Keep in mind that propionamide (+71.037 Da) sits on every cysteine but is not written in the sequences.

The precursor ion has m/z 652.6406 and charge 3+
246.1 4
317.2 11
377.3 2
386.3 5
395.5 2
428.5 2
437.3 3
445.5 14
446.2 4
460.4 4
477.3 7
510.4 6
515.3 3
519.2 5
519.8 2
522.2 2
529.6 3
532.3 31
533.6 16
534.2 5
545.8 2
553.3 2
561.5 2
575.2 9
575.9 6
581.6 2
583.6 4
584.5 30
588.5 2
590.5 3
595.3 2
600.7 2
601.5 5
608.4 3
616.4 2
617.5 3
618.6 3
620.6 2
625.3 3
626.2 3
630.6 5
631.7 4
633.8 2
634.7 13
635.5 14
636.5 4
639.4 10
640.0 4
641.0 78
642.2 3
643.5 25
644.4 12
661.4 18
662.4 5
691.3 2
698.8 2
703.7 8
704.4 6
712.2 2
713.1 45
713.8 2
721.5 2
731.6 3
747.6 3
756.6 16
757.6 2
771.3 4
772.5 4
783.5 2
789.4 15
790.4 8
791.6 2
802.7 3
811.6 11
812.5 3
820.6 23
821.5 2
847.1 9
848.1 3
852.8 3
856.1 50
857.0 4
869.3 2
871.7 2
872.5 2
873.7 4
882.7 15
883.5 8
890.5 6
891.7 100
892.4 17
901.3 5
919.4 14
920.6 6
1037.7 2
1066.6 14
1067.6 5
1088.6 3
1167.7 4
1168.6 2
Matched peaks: y_2+ = 246.1, y_3+ = 317.2, y_5+ = 532.3, y_7+ = 789.4, y_8+ = 890.5, b_4+ = 477.3, b_8+ = 919.4, b_9+ = 1066.6, b_9++ = 533.6, b_10++ = 584.5, b_12++ = 713.1, b_13++ = 756.6, b_14++ = 820.6, b_15++ = 856.1, b_16++ = 891.7, y_5-NH3+ = 515.3, b_14-H2O++ = 811.6, b_15-H2O++ = 847.1, b_16-H2O++ = 882.7, y_4+ or y_8++ = 445.5, b_11-H2O++ or y_11-H2O++ = 639.4, y_6+ or b_6+ = 661.4, b_8+ M+1 = 920.6, b_9+ M+1 = 1067.6
Best match: HPEIPSEEFTQESQAAR (confidence 0.99)
PTMs: none
Formula: C83H126N24O31
Monoisotopic mass: 1954.9021 Da
Intensity explained: 54%
Bond coverage: 9 of 16
Measured neutral mass: 1954.900 Da
Order not fixed by the main ion series: H1-I4, P5-E8, Q11-E12

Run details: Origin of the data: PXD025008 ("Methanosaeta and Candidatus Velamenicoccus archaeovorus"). Sample conditions: run type: fraction series; organism: Methanosaeta and Candidatus Velamenicoccus archaeovorus (enrichment culture); material: cells; medium: methanogenic medium with limonene as carbon source; fraction: gel slice 02. The peptides come from proteins digested with trypsin. Acquisition: CID on LTQ Orbitrap Velos. Fragments were measured at unit resolution, so match them within 0.5 m/z.